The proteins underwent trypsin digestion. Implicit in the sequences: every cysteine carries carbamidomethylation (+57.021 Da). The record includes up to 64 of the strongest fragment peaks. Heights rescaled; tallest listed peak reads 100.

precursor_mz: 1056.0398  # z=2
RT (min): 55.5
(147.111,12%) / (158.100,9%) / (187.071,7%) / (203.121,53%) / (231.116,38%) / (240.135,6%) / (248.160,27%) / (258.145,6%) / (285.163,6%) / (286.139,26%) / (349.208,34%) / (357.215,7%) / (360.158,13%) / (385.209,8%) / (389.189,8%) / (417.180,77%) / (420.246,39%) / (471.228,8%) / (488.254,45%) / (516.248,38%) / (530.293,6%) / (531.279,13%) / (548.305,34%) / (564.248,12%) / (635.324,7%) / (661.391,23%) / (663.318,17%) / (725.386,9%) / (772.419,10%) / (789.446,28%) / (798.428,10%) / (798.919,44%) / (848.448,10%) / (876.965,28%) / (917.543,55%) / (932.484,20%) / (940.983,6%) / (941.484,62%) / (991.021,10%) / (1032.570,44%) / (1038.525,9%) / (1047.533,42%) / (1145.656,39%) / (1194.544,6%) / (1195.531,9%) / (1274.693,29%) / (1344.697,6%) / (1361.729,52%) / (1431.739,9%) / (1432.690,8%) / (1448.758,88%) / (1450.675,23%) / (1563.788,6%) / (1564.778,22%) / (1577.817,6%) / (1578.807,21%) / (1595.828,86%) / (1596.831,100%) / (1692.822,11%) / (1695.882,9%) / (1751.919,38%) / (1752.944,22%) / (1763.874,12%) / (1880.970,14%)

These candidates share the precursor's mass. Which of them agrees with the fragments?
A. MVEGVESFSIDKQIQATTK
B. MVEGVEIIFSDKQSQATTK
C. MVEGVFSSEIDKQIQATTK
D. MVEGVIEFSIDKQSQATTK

C
The b and y ions that match come to 22 for A, 16 for B, 26 for C and 16 for D.

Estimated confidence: almost certain
What each peak is:
147.111	y1
187.071	int. EG
203.121	a2
231.116	b2
248.160	y2
286.139	int. VEG
349.208	y3
357.215	int. IDK
360.158	b3
385.209	int. VEGV
417.180	b4
420.246	y4
488.254	a5
516.248	b5
530.293	y5-H2O
531.279	y5-NH3
548.305	y5
635.324	a6
661.391	y6
663.318	b6
772.419	y7-NH3
789.446	y7
798.428	y14++
917.543	y8
940.983	y17++
1032.570	y9
1047.533	p-NH3++
1145.656	y10
1194.544	b11
1274.693	y11
1344.697	y12-NH3
1361.729	y12
1431.739	y13-NH3
1432.690	b13-H2O
1448.758	y13
1450.675	b13
1563.788	b14
1577.817	y14-H2O
1578.807	y14-NH3
1595.828	y14
1596.831	y14 isotope
1751.919	y16
1880.970	y17